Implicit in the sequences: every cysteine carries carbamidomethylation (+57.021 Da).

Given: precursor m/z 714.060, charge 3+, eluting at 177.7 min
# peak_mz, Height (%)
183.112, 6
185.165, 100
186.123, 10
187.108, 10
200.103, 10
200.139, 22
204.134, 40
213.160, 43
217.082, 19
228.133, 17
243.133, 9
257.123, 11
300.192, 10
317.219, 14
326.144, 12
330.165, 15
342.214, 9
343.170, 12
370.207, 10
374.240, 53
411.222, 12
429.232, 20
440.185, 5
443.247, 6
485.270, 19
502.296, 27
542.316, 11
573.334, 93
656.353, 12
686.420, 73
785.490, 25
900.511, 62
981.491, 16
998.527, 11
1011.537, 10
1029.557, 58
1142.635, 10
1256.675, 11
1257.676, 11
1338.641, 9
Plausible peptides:
1. VISELNGK[+43.0058]NIEDVIAQGIGK, probability 98%
Elemental formula: C92H158N26O32 | From protein: Large ribosomal subunit protein P2 (RPLP2, P05387) | Organism: Homo sapiens | Neutral mass: 2139.158 Da | Stretches of unproven order: V1-I2, G7-K8, G19-K20
Annotated peaks: 185.165: a2, 186.123: y2-18, 187.108: y2-17, 200.103: internal AQ, 200.139: internal LN-28, 204.134: y2, 213.160: b2, 217.082: internal SE, 228.133: internal LN, 243.133: internal EL, 257.123: internal AQG, 300.192: b3, 317.219: y3, 330.165: internal ISE, 343.170: internal NGK[+43.0058], 370.207: internal IAQG, 374.240: y4, 411.222: b4-18, 429.232: b4, 443.247: internal ISEL, 485.270: y5-17, 502.296: y5, 542.316: b5, 573.334: y6, 656.353: b6, 686.420: y7, 785.490: y8, 900.511: y9, 981.491: b9-17, 998.527: b9, 1011.537: y10-18, 1029.557: y10, 1142.635: y11, 1256.675: y12, 1257.676: y12 13C, 1338.641: b12-17

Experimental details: The specimen is from Homo sapiens. Sample conditions: strain: LoVo. Digest: trypsin. Fragmentation was carried out by HCD.